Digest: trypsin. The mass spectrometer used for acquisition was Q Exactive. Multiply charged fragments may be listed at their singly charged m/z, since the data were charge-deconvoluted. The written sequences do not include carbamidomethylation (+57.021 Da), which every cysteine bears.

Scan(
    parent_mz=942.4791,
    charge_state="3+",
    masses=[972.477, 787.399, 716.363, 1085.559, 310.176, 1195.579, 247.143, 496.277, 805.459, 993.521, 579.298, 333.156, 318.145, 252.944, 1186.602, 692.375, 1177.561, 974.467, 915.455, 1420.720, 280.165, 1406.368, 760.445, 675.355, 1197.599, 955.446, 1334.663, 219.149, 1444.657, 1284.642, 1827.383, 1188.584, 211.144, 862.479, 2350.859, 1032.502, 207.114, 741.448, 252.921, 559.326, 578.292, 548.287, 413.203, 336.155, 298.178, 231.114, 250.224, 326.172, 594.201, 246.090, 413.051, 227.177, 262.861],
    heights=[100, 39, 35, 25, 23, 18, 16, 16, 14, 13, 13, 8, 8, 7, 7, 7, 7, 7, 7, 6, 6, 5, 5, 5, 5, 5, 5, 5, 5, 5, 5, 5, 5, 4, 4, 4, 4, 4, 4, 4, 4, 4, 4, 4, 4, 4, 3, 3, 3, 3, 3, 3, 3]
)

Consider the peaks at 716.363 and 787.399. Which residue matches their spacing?
Measured gap 71.036 versus residue mass 71.037: a match to alanine (A).

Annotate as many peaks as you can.
int(PL) at 211.144 | a2 at 219.149 | int(LL) at 227.177 | b2 at 247.143 | int(PLS-H2O) at 280.165 | int(PLS) at 298.178 | y2 at 310.176 | int(SFT-H2O) at 318.145 | int(DPL) at 326.172 | int(FGQ) at 333.156 | int(SFT) at 336.155 | int(SDPL) at 413.203 | y4 at 496.277 | b5 at 579.298 | b6-NH3 at 675.355 | b6 at 692.375 | y6 at 716.363 | y7 at 787.399 | b7 at 805.459 | b8 at 862.479 | y8 at 915.455 | y9-NH3 at 955.446 | y9 at 972.477 | b9 at 993.521 | y10 at 1085.559 | b11-H2O at 1177.561 | y11 at 1186.602 | b11 at 1195.579 | y13 at 1420.720

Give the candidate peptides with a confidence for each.
VFFGQLLGMSDPLSFTLGQAGYSVYK (99%)

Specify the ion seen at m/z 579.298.
What appears at m/z 579.298 is b5, namely the first 5 residues (VFFGQ), charge 1+.

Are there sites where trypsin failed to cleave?
None.